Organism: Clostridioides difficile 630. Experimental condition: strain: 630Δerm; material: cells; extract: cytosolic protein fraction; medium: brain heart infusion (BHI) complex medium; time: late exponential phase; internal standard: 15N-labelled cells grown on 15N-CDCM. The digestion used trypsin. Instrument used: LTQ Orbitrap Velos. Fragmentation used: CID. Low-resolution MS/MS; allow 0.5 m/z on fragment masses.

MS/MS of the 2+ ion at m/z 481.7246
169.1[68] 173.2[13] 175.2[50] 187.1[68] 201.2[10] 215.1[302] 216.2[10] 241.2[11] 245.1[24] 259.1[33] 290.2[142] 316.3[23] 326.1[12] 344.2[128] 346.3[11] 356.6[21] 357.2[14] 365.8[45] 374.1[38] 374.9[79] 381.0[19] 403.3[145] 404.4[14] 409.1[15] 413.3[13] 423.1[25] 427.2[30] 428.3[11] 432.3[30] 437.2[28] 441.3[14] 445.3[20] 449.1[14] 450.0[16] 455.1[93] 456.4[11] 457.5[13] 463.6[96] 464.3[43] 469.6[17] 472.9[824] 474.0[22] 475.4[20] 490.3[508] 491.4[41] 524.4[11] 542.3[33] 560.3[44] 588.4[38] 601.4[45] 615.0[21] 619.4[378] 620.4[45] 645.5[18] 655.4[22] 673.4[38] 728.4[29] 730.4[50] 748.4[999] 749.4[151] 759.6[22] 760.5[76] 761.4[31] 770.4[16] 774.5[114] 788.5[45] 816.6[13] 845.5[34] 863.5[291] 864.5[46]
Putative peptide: VDEESLDR
Probability: 99%
Elemental formula: C38H63N11O18; Calculated monoisotopic mass: 961.4353 Da; From protein: Aspartate--ammonia ligase (asnA, Q183C9); Location: 255-262; Species: Clostridioides difficile; Observed mass: 961.435 Da; Order not fixed by the main ion series: none
Fragment ions:
mz,ion
175.2,y1+
290.2,y2+
403.3,y3+
490.3,y4+
619.4,y5+
748.4,y6+
374.9,y6++
863.5,y7+
432.3,y7++
215.1,b2+
344.2,b3+
560.3,b5+
673.4,b6+
788.5,b7+
601.4,y5-H2O+
730.4,y6-H2O+
845.5,y7-H2O+
455.1,b4-H2O+
542.3,b5-H2O+
655.4,b6-H2O+
316.3,a3+
472.9,parent-H2O++
404.4,y3+ M+1
491.4,y4+ M+1
620.4,y5+ M+1
749.4,y6+ M+1
864.5,y7+ M+1